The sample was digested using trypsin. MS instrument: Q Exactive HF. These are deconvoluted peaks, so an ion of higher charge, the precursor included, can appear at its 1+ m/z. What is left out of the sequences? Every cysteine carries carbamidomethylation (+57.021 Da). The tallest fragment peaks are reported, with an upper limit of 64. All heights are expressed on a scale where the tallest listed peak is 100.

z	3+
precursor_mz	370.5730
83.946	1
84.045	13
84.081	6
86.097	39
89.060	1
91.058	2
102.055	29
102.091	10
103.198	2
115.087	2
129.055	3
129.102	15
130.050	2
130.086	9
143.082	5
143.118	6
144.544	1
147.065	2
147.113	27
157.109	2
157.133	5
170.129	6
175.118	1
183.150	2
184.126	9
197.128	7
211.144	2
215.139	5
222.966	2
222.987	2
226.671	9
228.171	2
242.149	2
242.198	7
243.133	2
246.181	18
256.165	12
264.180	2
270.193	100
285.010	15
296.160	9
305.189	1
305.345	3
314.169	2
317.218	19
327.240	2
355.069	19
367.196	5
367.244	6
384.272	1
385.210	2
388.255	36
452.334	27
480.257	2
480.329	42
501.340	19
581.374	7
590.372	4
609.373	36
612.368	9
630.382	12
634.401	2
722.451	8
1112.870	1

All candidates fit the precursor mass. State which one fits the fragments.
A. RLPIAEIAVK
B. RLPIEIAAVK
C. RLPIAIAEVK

The peptide is RLPIEIAAVK (B). Series b and y, matched ions: 8 for A, 13 for B and 7 for C.

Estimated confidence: confident, 99%
Assigned peaks:
m/z 84.045: E-H2O immonium
m/z 84.081: K-NH3 immonium
m/z 86.097: L/I immonium
m/z 102.055: E immonium
m/z 115.087: internal-AA-CO
m/z 129.102: y1-H2O
m/z 130.086: y1-NH3
m/z 143.082: internal-AA
m/z 147.113: y1
m/z 175.118: b3-H2O++
m/z 183.150: internal-LP-CO
m/z 184.126: b3++
m/z 211.144: internal-LP
m/z 215.139: internal-IE-CO
m/z 228.171: y2-H2O
m/z 242.149: internal-AAV
m/z 242.198: a2
m/z 243.133: internal-IE
m/z 246.181: y2
m/z 256.165: internal-IAA
m/z 270.193: b2
m/z 296.160: internal-EIA-H2O
m/z 305.189: b5++
m/z 314.169: internal-EIA
m/z 317.218: y3
m/z 367.244: b3
m/z 385.210: internal-EIAA
m/z 388.255: y4
m/z 452.334: a4
m/z 480.329: b4
m/z 501.340: y5
m/z 581.374: a5
m/z 609.373: b5
m/z 612.368: y6-H2O
m/z 630.382: y6
m/z 722.451: b6